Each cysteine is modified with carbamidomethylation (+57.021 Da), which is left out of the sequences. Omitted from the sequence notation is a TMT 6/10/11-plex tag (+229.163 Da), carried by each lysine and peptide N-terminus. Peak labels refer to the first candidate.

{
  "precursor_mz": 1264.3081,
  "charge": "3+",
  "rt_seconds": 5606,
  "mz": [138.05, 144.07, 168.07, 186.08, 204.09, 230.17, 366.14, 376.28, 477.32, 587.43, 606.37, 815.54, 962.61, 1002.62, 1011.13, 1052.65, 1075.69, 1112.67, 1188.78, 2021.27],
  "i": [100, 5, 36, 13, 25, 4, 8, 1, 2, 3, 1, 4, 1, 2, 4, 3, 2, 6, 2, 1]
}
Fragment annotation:
376.28 y1 +K
477.32 y2 +T
606.37 y3 +E
587.43 b1 +K
815.54 b3 +LD
962.61 b4 +F
1075.69 b5 +I
1188.78 b6 +I
138.05 oxonium HexNAc fragment
144.07 oxonium HexNAc fragment
168.07 oxonium HexNAc-2H2O
186.08 oxonium HexNAc-H2O
204.09 oxonium HexNAc
366.14 oxonium HexHexNAc
1011.13 Y0++
1112.67 Y1++
2021.27 Y0
230.17 whole tag
Suggested sequence: KLDFIILNETK with an N-glycan of about 1769 Da, composition not settled, taking the precursor as the M+1 isotope peak
Confidence: 0.90

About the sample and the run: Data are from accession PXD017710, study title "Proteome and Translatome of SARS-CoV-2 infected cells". The material is from Homo sapiens. Digestion of the proteins employed trypsin. How were the spectra acquired? On Q Exactive HF, using HCD.